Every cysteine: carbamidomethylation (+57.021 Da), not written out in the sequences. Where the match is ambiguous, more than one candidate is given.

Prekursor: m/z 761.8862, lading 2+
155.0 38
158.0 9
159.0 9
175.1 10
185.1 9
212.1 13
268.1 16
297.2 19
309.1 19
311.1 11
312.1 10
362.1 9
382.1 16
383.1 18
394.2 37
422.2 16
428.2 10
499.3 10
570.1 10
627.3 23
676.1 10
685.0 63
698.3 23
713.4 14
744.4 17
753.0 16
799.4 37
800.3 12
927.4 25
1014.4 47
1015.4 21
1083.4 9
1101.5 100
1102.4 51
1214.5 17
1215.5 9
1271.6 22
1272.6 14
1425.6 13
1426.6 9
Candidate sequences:
#1 PGPGLSSQTAGAAGWR(+10.01), high
Monoisotopic mass: 1521.7564 Da | Share of listed intensity explained: 80%
Annotation:
155.0 38 (b2)
158.0 9 (?)
159.0 9 (W immonium)
175.1 10 (?)
185.1 9 (y1)
212.1 13 (?)
268.1 16 (?)
297.2 19 (?)
309.1 19 (b4)
311.1 11 (?)
312.1 10 (?)
362.1 9 (?)
382.1 16 (?)
383.1 18 (?)
394.2 37 (a5)
422.2 16 (b5)
428.2 10 (y3)
499.3 10 (y4)
570.1 10 (?)
627.3 23 (y6)
676.1 10 (?)
685.0 63 (y14^2)
698.3 23 (y7)
713.4 14 (y15^2)
744.4 17 (?)
753.0 16 (prec-H2O^2)
799.4 37 (y8)
800.3 12 (y8 M+1)
927.4 25 (y9)
1014.4 47 (y10)
1015.4 21 (y10 M+1)
1083.4 9 (y11-H2O)
1101.5 100 (y11)
1102.4 51 (y11 M+1)
1214.5 17 (y12)
1215.5 9 (y12 M+1)
1271.6 22 (y13)
1272.6 14 (y13 M+1)
1425.6 13 (y15)
1426.6 9 (y15 M+1)

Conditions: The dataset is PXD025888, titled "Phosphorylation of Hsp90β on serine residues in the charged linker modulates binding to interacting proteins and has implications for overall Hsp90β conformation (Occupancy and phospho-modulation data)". Taxonomy: Homo sapiens. Mass spectrometer: Orbitrap Fusion. Fragment tolerance: 0.5 m/z.